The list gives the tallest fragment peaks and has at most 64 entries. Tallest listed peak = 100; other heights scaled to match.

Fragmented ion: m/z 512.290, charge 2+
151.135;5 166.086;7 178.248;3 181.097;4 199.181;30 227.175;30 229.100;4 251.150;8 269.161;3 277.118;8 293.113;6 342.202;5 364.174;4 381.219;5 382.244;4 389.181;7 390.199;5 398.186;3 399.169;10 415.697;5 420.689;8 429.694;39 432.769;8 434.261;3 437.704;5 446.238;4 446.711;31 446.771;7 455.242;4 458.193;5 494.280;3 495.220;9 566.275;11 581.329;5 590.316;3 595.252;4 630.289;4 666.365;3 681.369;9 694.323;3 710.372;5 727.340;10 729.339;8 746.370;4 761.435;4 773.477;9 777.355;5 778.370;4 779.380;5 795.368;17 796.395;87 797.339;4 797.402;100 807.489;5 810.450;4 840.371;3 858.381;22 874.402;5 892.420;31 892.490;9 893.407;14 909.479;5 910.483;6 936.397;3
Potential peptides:
1) ILSEFSSKL [99%]
Modifications: none | Formula: C47H78N10O15 | Matched intensity: 27% | Bond coverage: 5 of 8 | Protein: Cohesin subunit SA-2 (STAG2, Q8N3U4) | Residues: 1002-1010 | Organism: Homo sapiens | Order taken from the database: S6-L9
Fragment ions: a2 at 199.181 | b2 at 227.175 | y7-H2O^2 at 390.199 | y4 at 434.261 | y5 at 581.329 | b5 at 590.316 | y6 at 710.372 | b7-H2O at 746.370 | y7 at 797.402 | y8 at 910.483
Apparently also in the isolation window: MPTVHYEF [z=2] - y1 at 166.086 | b2 at 229.100 | y3 at 458.193 | b5 at 566.275 | y4 at 595.252 | y5 at 694.323 | b6 at 729.339 | y6 at 795.368 | b7 at 858.381 | y7 at 892.420

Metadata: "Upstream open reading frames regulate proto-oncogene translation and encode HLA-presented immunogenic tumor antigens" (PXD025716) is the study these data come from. The sample was sourced from Homo sapiens. Experimental condition: material: CD34-enriched hematopoietic progenitor cells from mobilized blood; clinical group: benign (no hematological malignancy); extract: HLA class I peptides (W6/32 immunoaffinity); method: nano-LC-MS/MS, Orbitrap Fusion Lumos, CID, positive. Undigested sample; no protease applied. The fragmentation method was CID.